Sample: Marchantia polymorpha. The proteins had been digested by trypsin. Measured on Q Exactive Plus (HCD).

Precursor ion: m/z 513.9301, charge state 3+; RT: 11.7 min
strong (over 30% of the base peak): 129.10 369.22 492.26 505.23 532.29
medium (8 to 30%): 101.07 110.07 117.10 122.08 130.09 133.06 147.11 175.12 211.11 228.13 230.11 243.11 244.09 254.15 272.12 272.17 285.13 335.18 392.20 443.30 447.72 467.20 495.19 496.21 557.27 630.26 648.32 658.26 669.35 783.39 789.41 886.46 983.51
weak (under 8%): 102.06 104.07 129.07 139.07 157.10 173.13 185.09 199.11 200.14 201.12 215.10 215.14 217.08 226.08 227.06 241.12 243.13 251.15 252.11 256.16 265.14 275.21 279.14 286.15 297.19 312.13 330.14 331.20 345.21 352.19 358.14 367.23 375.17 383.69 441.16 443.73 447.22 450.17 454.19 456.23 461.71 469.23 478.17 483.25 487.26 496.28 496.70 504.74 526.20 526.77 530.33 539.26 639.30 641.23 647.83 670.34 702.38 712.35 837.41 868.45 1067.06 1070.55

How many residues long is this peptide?
Length: 15 residues.

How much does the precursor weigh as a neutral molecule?
1538.768 Da, from (m/z − 1.00728) × 3.

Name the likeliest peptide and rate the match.
VQQNSPPSGDSPAKK
Assignment confidence: 99%

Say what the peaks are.
m/z 101.07: imm(Q)
m/z 129.10: y1-H2O
m/z 130.09: y1-NH3
m/z 147.11: y1
m/z 200.14: a2
m/z 211.11: b2-NH3
m/z 228.13: b2
m/z 275.21: y2
m/z 297.19: PAK internal
m/z 312.13: QNS-H2O internal
m/z 330.14: QNS internal
m/z 443.30: y4
m/z 443.73: y9²⁺
m/z 454.19: PPSGD internal
m/z 483.25: y10-H2O²⁺
m/z 492.26: y10²⁺
m/z 526.77: y11-H2O²⁺
m/z 530.33: y5
m/z 539.26: b5-H2O
m/z 557.27: b5
m/z 647.83: y13-H2O²⁺
m/z 648.32: y13-NH3²⁺
m/z 702.38: y7
m/z 712.35: y14-NH3²⁺
m/z 789.41: y8
m/z 868.45: y9-H2O
m/z 886.46: y9
m/z 983.51: y10
m/z 1070.55: y11
Likely co-fragmented peptide: DQNHYPPR/2 at m/z 513.74, with y1 175.12, b2 244.09, y2 272.17, b3 358.14, y3 369.22, b4 495.19, y4 532.29, b5 658.26, y5 669.35, y6 783.39